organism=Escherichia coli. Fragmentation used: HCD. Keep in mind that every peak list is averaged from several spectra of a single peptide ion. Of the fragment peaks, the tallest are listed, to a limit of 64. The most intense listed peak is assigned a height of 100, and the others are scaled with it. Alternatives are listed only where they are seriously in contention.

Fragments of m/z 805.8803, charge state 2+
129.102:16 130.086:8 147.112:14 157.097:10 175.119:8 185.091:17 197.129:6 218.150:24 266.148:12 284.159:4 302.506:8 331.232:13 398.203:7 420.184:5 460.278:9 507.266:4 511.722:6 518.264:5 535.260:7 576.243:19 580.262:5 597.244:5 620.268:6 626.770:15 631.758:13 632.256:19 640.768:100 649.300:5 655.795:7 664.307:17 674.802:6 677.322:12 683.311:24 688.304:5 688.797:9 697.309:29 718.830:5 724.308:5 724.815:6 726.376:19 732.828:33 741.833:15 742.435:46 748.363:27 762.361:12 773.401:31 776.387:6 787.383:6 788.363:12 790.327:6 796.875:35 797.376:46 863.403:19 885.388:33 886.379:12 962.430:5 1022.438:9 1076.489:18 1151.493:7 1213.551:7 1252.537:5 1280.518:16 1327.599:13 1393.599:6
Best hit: SPVNHNVDHEEIAK plus a sodium ion in place of a proton (+21.982 Da), site not determined - near certain, 99%
Protein: Ubiquinone biosynthesis O-methyltransferase (ubiG, P17993)
Species: Escherichia coli
Peaks accounted for: 147.112 y1 +K; 218.150 y2 +A; 331.232 y3 +I; 460.278 y4 +E; 726.376 y6 +HE; 863.403 y7 +D[Cation:Na]; 962.430 y8 +V; 1076.489 y9 +N; 1213.551 y10 +H; 1327.599 y11 +N; 664.307 y11++; 762.361 y13++ +PV; 185.091 b2 +SP; 284.159 b3 +V; 398.203 b4 +N; 535.260 b5 +H; 649.300 b6 +N; 748.363 b7 +V; 885.388 b8 +D[Cation:Na]; 1022.438 b9 +H; 511.722 b9++; 1151.493 b10 +E; 576.243 b10++; 1280.518 b11 +E; 640.768 b11++; 1393.599 b12 +I; 697.309 b12++; 732.828 b13++ +A; 129.102 y1-H2O; 130.086 y1-NH3; 655.795 y11-NH3++; 266.148 b3-H2O; 631.758 b11-H2O++; 688.304 b12-H2O++; 688.797 b12-NH3++; 724.308 b13-NH3++; 157.097 a2; 507.266 a5; 1252.537 a11; 796.875 prec-H2O++; 797.376 prec-NH3++; 197.129 internal PV; 632.256 b11-H2O++ isotope; 724.815 b13-NH3++ isotope; 886.379 b8 isotope